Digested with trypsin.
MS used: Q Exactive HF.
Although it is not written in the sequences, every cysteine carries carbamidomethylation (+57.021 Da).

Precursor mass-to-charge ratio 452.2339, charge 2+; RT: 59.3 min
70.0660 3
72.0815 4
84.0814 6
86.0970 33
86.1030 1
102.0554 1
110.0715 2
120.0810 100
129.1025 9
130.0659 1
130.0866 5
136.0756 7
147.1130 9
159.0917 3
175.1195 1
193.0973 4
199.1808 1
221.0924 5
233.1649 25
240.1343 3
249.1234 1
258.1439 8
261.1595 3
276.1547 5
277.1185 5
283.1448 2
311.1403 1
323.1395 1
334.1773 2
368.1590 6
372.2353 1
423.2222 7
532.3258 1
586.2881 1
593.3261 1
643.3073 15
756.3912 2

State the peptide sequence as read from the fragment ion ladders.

Precursor at m/z 452.2339 and 2+, hence neutral mass 902.453 Da.

y ions in order from the C-terminus, measured from water plus a proton (19.018):
y1 147.1130: +128.0952 = K
y2 276.1547: +129.0417 = E
y3 423.2222: +147.0675 = F
y4 586.2881: +163.0659 = Y
y5 643.3073: +57.0192 = G
y6 756.3912: +113.0839 = L/I
From the last y ion up to MH+: 147.07 = F

So the match is FLGYFEK, and its mass works out to 902.454 Da. The ladders do not distinguish L from I.

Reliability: confident
Ions assigned: y1 = 147.1130, y2 = 276.1547, y3 = 423.2222, y4 = 586.2881, y5 = 643.3073, y6 = 756.3912, b2 = 261.1595, y1-H2O = 129.1025, y1-NH3 = 130.0866, y2-H2O = 258.1439, a2 = 233.1649, int(GY-CO) = 193.0973, int(GY) = 221.0924, int(FE-CO) = 249.1234, int(FE) = 277.1185, int(YF-CO) = 283.1448, int(YF) = 311.1403, int(LGY) = 334.1773, int(GYF) = 368.1590, imm(K-NH3) = 84.0814, imm(L/I) = 86.0970, imm(E) = 102.0554, imm(F) = 120.0810, imm(Y) = 136.0756